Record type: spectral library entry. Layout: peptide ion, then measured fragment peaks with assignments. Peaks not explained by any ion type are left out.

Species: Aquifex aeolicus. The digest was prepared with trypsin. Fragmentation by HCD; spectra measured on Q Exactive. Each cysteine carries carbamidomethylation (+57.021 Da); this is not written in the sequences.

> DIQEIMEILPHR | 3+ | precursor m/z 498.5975
175.119 16 y1
201.123 100 a2
205.119 11 y3^2+
215.139 12 internal EI-CO
217.135 6 internal IM-CO
225.123 2 internal EI-H2O
229.118 10 b2
230.113 6 internal QE-CO
235.118 2 internal PH
240.098 8 internal QE-H2O
242.150 2 internal IQ
243.133 6 internal EI
245.131 4 internal IM
258.108 12 internal QE
261.090 13 internal ME
312.179 4 y2
353.182 3 internal IQE-H2O
356.166 4 internal EIM-H2O
357.174 4 b3
371.191 8 internal IQE
373.719 2 y6-H2O^2+
374.175 10 internal EIM
391.218 3 y3-H2O
392.205 6 y3-NH3
409.230 70 y3
448.246 4 y7^2+
486.216 7 b4
503.216 3 internal EIME
504.783 2 y8^2+
522.315 25 y4
599.307 3 b5
624.331 13 y10-H2O^2+
635.398 23 y5
730.348 2 b6
746.429 2 y6-H2O
764.439 26 y6
859.385 3 b7
895.479 29 y7
1008.568 10 y8
Probability correct: 99%

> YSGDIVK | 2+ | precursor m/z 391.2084
185.165 3 internal IV-CO
213.159 2 internal IV
223.108 30 a2
228.171 3 y2-H2O
233.093 2 b2-H2O
246.181 24 y2
251.102 15 b2
260.088 20 internal SGD
286.140 14 internal GDI
359.265 11 y3
373.172 21 internal SGDI
385.209 2 internal GDIV
423.151 4 b4
474.293 4 y4
531.314 35 y5
600.336 2 y6-H2O
618.346 100 y6
Probability correct: 99%

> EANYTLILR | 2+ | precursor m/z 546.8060
173.092 38 a2
175.119 47 y1
183.077 32 b2-H2O
201.086 12 b2
288.204 40 y2
297.119 45 b3-H2O
315.129 16 b3
401.288 40 y3
514.372 70 y4
615.418 100 y5
778.482 44 y6
892.526 69 y7
Probability correct: 99%